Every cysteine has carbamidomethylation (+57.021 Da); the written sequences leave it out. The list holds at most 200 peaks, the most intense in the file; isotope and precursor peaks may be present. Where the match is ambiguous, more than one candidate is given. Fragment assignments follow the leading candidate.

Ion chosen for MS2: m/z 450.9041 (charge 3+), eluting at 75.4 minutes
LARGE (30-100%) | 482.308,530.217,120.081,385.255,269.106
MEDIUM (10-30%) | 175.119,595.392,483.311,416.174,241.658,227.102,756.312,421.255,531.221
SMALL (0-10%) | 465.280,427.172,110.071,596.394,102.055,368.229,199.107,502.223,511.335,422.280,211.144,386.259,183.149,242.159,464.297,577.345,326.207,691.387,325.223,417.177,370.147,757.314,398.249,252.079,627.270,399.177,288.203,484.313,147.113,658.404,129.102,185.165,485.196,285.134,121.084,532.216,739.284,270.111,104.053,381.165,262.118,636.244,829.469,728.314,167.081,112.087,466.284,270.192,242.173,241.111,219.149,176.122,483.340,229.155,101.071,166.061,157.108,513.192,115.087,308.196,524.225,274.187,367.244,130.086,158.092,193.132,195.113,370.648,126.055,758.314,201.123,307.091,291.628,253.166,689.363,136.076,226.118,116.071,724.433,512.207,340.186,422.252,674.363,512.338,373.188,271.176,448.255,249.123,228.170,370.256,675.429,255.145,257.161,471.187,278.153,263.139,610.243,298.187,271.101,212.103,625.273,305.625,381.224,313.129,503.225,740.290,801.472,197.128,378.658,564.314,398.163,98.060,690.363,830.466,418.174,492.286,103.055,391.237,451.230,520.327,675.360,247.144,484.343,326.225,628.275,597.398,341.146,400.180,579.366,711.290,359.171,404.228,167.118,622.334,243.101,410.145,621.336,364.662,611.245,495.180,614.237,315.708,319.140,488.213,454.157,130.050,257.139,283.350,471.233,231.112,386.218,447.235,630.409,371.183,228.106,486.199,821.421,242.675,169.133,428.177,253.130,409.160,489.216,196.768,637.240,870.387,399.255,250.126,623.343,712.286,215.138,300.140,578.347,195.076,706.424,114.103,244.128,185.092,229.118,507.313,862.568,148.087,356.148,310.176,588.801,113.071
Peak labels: y(1)+ = 175.12, y(2)+ = 288.20, y(3)+ = 385.26, y(3)++ = 193.13, y(4)+ = 482.31, y(4)++ = 241.66, y(5)+ = 595.39, y(6)+ = 724.43, b(2)+ = 269.11, b(3)+ = 416.17, b(4)+ = 530.22, b(5)+ = 627.27, b(6)+ = 756.31, b(6)++ = 378.66, b(10)++ = 588.80, y(1)-H2O+ = 157.11, y(1)-NH3+ = 158.09, y(2)-H2O+ = 270.19, y(2)-NH3+ = 271.18, y(3)-H2O+ = 367.24, y(3)-NH3+ = 368.23, y(4)-H2O+ = 464.30, y(4)-NH3+ = 465.28, y(6)-H2O+ = 706.42, b(3)-H2O+ = 398.16, b(4)-H2O+ = 512.21, b(4)-NH3+ = 513.19, b(5)-NH3+ = 610.24, b(5)-NH3++ = 305.63, b(6)-NH3+ = 739.28, b(6)-NH3++ = 370.15, a(2)+ = 241.11, a(4)+ = 502.22, a(6)+ = 728.31, internal PP-CO = 167.12, internal LP-CO = 183.15, internal PP = 195.11, internal PE-CO = 199.11, internal LP = 211.14, internal NP = 212.10, internal PE = 227.10, internal HF-CO = 257.14, internal FN = 262.12, internal HF = 285.13, internal LPP = 308.20, internal PEL = 340.19, internal NPE = 341.15, internal FNP = 359.17, internal HFN = 399.18, internal FNPE = 488.21, imm. E = 102.06, imm. M = 104.05, imm. H = 110.07, imm. R-NH3 = 112.09, imm. F = 120.08, imm. F isotope = 121.08, y(1)+ isotope = 176.12, internal PE isotope = 228.11, y(4)++ isotope = 242.16, b(2)+ isotope = 270.11, b(6)-NH3++ isotope = 370.65, y(3)+ isotope = 386.26, internal HFN isotope = 400.18, b(3)+ isotope = 417.18, y(4)-NH3+ isotope = 466.28, y(4)+ isotope = 483.31, y(4)+ 2nd isotope = 484.31, a(4)+ isotope = 503.23, b(4)+ isotope = 531.22, y(5)+ isotope = 596.39, y(5)+ 2nd isotope = 597.40, b(5)-NH3+ isotope = 611.25, b(5)+ isotope = 628.28, b(6)-NH3+ isotope = 740.29, b(6)+ isotope = 757.31, b(6)+ 2nd isotope = 758.31
Call: MHFNPELPPLR 99%
Modifications: none | Precursor error: -0.7 ppm | Matched intensity: 74% | Organism: Dicentrarchus labrax | Observed mass: 1349.690 Da | Residues the ladder does not order: M1-H2

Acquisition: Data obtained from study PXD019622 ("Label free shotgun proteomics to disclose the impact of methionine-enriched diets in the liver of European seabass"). The biological source of the sample is Dicentrarchus labrax. Experimental condition: material: liver; time: 85 days of feeding. Peptides were produced with trypsin as the protease. MS instrument: Q Exactive.